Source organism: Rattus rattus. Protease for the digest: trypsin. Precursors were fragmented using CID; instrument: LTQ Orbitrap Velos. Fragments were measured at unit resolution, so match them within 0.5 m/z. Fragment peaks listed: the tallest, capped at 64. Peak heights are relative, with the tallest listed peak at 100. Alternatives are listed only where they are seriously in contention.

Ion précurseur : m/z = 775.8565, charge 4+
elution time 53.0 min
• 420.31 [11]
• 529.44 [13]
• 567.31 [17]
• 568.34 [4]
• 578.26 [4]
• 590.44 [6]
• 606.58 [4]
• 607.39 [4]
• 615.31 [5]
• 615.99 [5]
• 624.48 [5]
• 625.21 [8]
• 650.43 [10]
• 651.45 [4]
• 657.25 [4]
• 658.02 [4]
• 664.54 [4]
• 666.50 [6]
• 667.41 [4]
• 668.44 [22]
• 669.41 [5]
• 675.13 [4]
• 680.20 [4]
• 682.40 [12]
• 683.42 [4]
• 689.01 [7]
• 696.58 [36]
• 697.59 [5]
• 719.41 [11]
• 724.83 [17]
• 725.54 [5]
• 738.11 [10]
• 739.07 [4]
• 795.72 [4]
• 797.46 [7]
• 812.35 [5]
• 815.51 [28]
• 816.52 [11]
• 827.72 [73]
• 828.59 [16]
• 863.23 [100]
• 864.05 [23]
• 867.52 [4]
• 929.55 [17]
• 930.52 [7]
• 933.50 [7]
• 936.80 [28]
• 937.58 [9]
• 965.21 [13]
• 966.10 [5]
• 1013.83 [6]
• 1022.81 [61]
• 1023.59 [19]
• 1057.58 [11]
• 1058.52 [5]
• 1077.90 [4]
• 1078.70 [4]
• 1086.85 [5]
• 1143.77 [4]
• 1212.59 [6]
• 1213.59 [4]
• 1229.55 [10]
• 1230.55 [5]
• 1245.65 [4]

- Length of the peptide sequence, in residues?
  24 residues in total.

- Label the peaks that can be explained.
  y8 (933.50), y12 2+ (696.58), y14 2+ +DF (827.72), y15 2+ +A (863.23), y16 2+ +F (936.80), y17 2+ +G (965.21), y18 2+ +D (1022.81), y18 3+ (682.40), y20 2+ +NQ (1143.77), b1 +[iTRAQ8plex]-D (420.31), b2 +F (567.31), b3 +T (668.44), b4 +F (815.51), b5 +N (929.55), b6 +Q (1057.58), b6 2+ (529.44), b8 +DG (1229.55), b4-H2O (797.46), b8-NH3 (1212.59), b3-H2O or y6-NH3 (650.43), b2 13C (568.34), b3 13C (669.41), b4 13C (816.52), b5 13C (930.52), b6 13C (1058.52), b8-NH3 13C (1213.59), b8 13C (1230.55)

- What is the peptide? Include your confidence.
  [iTRAQ8plex]-DFTFNQDGFADFPDM[Oxidation]VHELHQGGR (99%)

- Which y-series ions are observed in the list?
  y8, y12, y14, y15, y16, y17, y18 and y20.

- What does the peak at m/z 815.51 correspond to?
  m/z 815.51 is b4: the first 4 residues (DFTF), charge 1+.